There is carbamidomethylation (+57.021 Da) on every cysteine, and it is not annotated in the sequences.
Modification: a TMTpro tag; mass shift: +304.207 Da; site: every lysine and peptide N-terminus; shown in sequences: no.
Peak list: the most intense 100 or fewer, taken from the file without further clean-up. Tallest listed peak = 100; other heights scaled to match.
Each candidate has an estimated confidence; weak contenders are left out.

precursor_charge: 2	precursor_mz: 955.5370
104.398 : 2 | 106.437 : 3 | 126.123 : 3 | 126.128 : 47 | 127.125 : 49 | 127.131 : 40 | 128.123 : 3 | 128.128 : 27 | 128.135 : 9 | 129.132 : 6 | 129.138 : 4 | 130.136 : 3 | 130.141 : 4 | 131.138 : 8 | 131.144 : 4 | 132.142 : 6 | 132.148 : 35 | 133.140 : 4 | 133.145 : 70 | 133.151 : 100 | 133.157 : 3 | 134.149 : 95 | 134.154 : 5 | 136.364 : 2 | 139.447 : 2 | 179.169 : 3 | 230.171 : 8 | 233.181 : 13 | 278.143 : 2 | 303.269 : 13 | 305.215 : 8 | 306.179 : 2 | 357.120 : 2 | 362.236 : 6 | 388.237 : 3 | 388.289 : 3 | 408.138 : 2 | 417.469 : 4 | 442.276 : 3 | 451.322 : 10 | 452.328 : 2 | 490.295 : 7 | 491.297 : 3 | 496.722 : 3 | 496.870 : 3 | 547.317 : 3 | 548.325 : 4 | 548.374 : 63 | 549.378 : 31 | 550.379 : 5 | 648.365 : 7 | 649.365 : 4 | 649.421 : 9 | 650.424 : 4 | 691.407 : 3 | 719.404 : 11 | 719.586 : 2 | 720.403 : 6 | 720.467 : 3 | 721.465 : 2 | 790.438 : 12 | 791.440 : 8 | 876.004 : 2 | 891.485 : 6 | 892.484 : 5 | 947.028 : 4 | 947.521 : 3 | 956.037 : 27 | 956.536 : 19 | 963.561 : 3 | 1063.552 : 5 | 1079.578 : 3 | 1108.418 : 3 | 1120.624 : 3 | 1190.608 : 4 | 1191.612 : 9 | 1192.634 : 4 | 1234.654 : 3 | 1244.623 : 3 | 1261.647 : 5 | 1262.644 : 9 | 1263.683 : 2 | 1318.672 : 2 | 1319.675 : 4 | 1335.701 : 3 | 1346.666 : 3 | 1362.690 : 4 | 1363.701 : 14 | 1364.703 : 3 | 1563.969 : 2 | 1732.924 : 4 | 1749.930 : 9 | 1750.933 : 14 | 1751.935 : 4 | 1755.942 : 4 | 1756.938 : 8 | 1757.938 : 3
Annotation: 451.322 = y1, 548.374 = y2, 649.421 = y3, 1120.624 = y8, 362.236 = b1, 490.295 = b2, 547.317 = b3, 648.365 = b4, 719.404 = b5, 790.438 = b6, 891.485 = b7, 1190.608 = b10, 1261.647 = b11, 1362.690 = b12, 1244.623 = b11-NH3, 691.407 = a5, 947.028 = prec-NH3++, 305.215 = intact tag, 126.123 = tag reporter, 126.128 = tag reporter, 127.125 = tag reporter, 127.131 = tag reporter, 128.123 = tag reporter, 128.128 = tag reporter, 128.135 = tag reporter, 129.132 = tag reporter, 129.138 = tag reporter, 130.136 = tag reporter, 130.141 = tag reporter, 131.138 = tag reporter, 131.144 = tag reporter, 132.142 = tag reporter, 132.148 = tag reporter, 133.140 = tag reporter, 133.145 = tag reporter, 133.151 = tag reporter, 133.157 = tag reporter, 134.149 = tag reporter, 134.154 = tag reporter, 452.328 = y1 M+1, 491.297 = b2 M+1, 549.378 = y2 M+1, 550.379 = y2 M+2, 649.365 = b4 M+1, 650.424 = y3 M+1, 720.403 = b5 M+1, 791.440 = b6 M+1, 892.484 = b7 M+1
Proposed peptide: GQGTAATGNQATPK
Assignment confidence: very strong, 99%
Modified residues: only the fixed ones
Chemical formula: C68[13C]14H138N20[15N]4O27
Calculated monoisotopic mass: 1909.0514 Da
Mass error: +4.2 ppm
Bonds covered: 11 of 13
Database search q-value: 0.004
Protein: FK506-binding protein 15 (FKBP15, Q5T1M5)
Position in protein: 50-63
Neutral mass: 1909.059 Da

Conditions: The sample material stems from Homo sapiens. Sample conditions: material: cells; health: childhood B cell precursor acute lymphoblastic leukemia; extract: soluble protein after heat treatment; fraction: 57. Protease for the digest: trypsin. Instrument used: Q Exactive HF. Fragmentation used: HCD.